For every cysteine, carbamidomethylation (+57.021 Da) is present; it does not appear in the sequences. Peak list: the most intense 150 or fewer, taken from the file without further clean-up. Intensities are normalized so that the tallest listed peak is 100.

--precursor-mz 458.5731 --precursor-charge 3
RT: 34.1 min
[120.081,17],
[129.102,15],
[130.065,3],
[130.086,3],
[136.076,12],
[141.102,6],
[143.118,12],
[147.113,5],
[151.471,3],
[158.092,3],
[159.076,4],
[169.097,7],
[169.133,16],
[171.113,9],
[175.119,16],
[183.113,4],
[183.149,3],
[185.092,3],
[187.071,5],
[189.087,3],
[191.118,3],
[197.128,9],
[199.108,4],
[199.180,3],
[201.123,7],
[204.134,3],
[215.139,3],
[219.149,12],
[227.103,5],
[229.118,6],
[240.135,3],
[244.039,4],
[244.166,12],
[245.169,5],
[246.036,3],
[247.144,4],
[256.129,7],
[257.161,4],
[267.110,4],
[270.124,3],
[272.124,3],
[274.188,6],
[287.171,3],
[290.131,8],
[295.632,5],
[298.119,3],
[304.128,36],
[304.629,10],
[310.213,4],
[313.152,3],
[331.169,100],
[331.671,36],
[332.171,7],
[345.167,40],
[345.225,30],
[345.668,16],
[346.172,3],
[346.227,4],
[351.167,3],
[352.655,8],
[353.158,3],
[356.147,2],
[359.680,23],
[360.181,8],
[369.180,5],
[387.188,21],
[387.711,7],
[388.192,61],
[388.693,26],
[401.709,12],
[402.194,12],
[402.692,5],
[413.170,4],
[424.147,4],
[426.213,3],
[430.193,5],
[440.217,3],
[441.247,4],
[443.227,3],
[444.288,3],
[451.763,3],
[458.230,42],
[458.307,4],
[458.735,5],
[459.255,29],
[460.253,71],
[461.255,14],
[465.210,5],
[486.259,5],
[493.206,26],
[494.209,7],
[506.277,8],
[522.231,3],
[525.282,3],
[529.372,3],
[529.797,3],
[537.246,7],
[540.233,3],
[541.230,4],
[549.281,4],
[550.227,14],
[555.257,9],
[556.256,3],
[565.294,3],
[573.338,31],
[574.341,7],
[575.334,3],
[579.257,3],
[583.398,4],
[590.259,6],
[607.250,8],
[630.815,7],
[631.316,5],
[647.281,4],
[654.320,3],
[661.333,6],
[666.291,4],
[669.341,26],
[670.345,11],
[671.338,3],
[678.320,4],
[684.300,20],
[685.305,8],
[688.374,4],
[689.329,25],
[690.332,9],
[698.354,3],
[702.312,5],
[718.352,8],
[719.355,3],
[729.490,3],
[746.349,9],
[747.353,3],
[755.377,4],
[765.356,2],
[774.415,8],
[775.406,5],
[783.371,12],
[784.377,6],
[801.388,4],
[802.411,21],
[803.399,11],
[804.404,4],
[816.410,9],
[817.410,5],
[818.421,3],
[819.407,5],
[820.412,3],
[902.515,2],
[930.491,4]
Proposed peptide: EWKEEVLDAVR
Probability: 0.99
PTMs: none | Formula: C61H96N16O20 | Mass error: -0.9 ppm | Bond coverage: 8 of 10 | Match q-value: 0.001 | Source protein: 2'-5'-oligoadenylate synthase-like protein (OASL, Q15646) | Residues whose order the peaks leave open: E1-W2
Labelled peaks: 460.253 y4 | 573.338 y5 | 345.225 y3 | 387.188 KEE internal | 684.300 b5-H2O | 175.119 y1 | 461.255 y4 iso1 | 783.371 b6-H2O | 555.257 b4-H2O | 685.305 b5-H2O iso1 | 574.341 y5 iso1 | 784.377 b6-H2O iso1 | 274.188 y2 | 486.259 KEEV internal | 702.312 b5 | 369.180 KEE-H2O internal | 801.388 b6 | 346.227 y3 iso1 | 930.491 y8 | 257.161 y2-NH3 | 443.227 y4-NH3 | 529.797 y9 2+ | 426.213 b3-H2O | 298.119 b2-H2O | 287.171 y5 2+ | 556.256 b4-H2O iso1 | 158.092 y1-NH3

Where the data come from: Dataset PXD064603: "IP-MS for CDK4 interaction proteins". Taxon: Homo sapiens. The sample was digested using trypsin. These are HCD spectra acquired on Orbitrap Fusion Lumos.